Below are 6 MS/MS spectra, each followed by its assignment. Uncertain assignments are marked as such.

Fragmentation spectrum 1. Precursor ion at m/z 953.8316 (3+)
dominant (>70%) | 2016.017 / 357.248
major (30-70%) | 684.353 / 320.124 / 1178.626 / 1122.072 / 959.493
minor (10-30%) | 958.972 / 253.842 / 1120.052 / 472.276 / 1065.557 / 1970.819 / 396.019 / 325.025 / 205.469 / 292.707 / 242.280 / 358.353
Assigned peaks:
ion	m/z
y3	357.248
y4	472.276
y6	684.353
y16++	958.972
y17	2016.017
y19++	1122.072
y20++	1178.626
b3	320.124
Proposed sequence: GFDALLNLVLDNTIEYLRDPDDPLK
P(correct): 90%
Elemental formula: C129H203N31O42
From protein: U6 snRNA-associated Sm-like protein LSm7 (NEMVEDRAFT_v1g243034, A7S5M5)
Location: 39-63
Species: Nematostella vectensis

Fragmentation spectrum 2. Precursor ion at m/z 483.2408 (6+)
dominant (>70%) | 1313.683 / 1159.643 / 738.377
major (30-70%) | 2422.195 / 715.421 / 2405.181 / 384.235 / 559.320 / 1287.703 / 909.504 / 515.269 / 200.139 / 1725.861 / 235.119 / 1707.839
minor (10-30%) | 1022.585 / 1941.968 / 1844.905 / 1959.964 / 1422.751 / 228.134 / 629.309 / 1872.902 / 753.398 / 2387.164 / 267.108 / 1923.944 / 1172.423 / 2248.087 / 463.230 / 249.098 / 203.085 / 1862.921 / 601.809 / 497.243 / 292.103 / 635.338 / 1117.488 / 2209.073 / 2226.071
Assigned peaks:
ion	m/z
y6	715.421
y8	909.504
y9	1022.585
y10	1159.643
y11	1287.703
y16	1725.861
y17	1862.921
y18	1959.964
y20	2226.071
y22	2422.195
b3	228.134
y12-H2O	1422.751
y16-H2O	1707.839
y17-H2O	1844.905
y18-H2O	1941.968
y22-NH3	2405.181
a3	200.139
internal-AM	203.085
internal-HP	235.119
internal-EH-H2O	249.098
internal-EH	267.108
internal-PVEH	463.230
Proposed sequence: GVAMNPVEHPHGGGNH(+15.99)QHIGHPSTVRR
P(correct): 75%
Next best: GVAMNPVEHPH(+15.99)GGGNHQHIGHPSTVRR (10%)
The fragments leave the site open.

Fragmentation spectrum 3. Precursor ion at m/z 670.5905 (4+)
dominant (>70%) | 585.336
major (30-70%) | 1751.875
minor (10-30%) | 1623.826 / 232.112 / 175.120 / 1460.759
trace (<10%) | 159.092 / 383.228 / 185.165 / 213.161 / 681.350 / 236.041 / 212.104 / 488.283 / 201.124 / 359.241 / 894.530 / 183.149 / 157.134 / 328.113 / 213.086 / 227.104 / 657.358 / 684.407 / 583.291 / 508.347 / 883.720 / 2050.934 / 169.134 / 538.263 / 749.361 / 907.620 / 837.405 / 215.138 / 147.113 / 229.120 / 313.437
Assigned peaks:
ion	m/z
y1	175.120
y3	359.241
y4	488.283
y5	585.336
y6	684.407
y8	894.530
b2	213.161
b5-H2O	508.347
a2	185.165
internal-LS	201.124
internal-PN	212.104
internal-DP	213.086
internal-PE	227.104
internal-DDP	328.113
Proposed sequence: VLLSIC(+57.02)SLMDDPNPDDPLVPEIAR
P(correct): 90%
Elemental formula: C116H191N29O39S2
From protein: E2 ubiquitin-conjugating enzyme (NEMVEDRAFT_v1g236730, A7RXR8)
Location: 102-125
Species: Nematostella vectensis

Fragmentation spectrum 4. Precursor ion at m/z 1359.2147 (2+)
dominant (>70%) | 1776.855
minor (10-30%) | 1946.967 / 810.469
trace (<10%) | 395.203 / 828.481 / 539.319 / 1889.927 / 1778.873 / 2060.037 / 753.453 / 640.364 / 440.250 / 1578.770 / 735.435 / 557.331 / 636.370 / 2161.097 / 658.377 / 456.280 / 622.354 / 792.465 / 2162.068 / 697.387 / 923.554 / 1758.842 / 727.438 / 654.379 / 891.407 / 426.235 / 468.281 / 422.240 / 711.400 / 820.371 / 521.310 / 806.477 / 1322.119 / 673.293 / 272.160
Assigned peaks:
ion	m/z
y3	395.203
y5	673.293
y6	820.371
y7	891.407
y14	1578.770
y16	1776.855
y17	1889.927
y18	1946.967
y19	2060.037
y20	2161.097
b6	557.331
b7	658.377
b9	828.481
y16-H2O	1758.842
b5-H2O	440.250
b6-H2O	539.319
b7-H2O	640.364
b8-H2O	753.453
b9-H2O	810.469
b10-H2O	923.554
internal-TAV	272.160
Proposed sequence: TIATAVTLGIPTPAFSTALAFYDGYR
P(correct): 90%
Elemental formula: C127H193N29O37

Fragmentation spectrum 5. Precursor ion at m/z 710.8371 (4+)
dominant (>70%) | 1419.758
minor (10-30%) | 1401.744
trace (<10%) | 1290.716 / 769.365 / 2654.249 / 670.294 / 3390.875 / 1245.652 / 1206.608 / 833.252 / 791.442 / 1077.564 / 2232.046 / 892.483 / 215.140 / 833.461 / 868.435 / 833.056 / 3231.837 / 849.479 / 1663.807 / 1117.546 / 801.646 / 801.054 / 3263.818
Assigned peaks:
ion	m/z
y13	1663.807
y18	2232.046
y21	2654.249
Proposed sequence: GEWVHPEIDNPEYKADDKLYMYK
P(correct): 60%

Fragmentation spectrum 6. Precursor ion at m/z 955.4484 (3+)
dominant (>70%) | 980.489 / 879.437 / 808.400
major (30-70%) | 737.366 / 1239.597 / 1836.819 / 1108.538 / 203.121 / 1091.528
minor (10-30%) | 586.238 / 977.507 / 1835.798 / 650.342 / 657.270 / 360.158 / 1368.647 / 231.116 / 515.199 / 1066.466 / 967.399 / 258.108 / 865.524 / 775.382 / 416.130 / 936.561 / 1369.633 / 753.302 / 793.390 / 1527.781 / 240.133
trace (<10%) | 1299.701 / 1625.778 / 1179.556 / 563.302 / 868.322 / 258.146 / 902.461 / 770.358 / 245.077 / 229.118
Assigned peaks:
ion	m/z
y5	563.302
y6	650.342
y7	737.366
y8	808.400
y9	879.437
y10	980.489
y11	1108.538
b2	258.146
b6	793.390
b8	977.507
b10	1239.597
b11	1368.647
b13	1625.778
y11-NH3	1091.528
b2-H2O	240.133
b6-H2O	775.382
internal-LD	229.118
internal-EQ	258.108
Proposed sequence: EKLC(+57.02)YVALDFEQEMQTAASSSSIEK
P(correct): 50%
Next best: EKLC(+57.02)YVALDFEQEMQTAASSSSLEK (50%)
These differ only by I and L, which have the same mass.

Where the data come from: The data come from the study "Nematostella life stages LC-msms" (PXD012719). The sample was sourced from Nematostella vectensis. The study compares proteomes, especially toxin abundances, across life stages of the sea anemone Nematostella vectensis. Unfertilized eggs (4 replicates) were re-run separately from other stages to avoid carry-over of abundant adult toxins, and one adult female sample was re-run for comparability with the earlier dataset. The protease here was trypsin. Instrument for these spectra: Q Exactive. Multiply charged fragments may be listed at their singly charged m/z, since the data were charge-deconvoluted.